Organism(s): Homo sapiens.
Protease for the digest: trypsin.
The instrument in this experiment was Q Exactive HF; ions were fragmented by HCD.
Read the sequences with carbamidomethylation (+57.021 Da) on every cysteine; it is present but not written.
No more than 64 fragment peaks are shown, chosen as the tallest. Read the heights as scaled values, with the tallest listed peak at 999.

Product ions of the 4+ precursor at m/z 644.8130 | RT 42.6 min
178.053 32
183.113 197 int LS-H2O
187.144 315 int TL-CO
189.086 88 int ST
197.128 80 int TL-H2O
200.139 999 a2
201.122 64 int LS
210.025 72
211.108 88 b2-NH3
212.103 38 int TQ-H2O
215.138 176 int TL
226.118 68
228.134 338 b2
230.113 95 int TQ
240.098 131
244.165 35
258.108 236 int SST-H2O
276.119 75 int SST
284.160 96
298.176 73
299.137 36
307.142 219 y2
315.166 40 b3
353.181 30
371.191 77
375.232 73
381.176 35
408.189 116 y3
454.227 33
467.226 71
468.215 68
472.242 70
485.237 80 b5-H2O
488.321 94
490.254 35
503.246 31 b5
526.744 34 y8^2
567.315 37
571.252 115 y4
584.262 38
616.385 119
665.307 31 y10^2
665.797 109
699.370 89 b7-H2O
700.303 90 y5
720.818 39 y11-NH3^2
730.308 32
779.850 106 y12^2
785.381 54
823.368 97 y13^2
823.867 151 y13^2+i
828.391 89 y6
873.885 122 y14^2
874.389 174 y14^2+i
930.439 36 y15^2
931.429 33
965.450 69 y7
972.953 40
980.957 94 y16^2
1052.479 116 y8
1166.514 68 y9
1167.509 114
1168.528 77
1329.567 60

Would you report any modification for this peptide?
No, nothing to report.

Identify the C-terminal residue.
Lysine [K].

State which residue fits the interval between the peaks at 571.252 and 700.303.
A gap of 129.051 fits glutamate (E), residue mass 129.043.

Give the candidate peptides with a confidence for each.
NLSSTLTLTSTQYNSHKEYTCK
Conf.: 0.99

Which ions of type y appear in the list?
y2, y3, y4, y5, y6, y7, y8, y9, y10, y12, y13, y14, y15 and y16.

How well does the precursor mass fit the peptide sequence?
Computed m/z 644.8129, giving +0.2 ppm error.

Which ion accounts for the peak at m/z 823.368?
The ion y13^2 accounts for m/z 823.368: the last 13 residues (STQYNSHKEYTCK), charge 2+.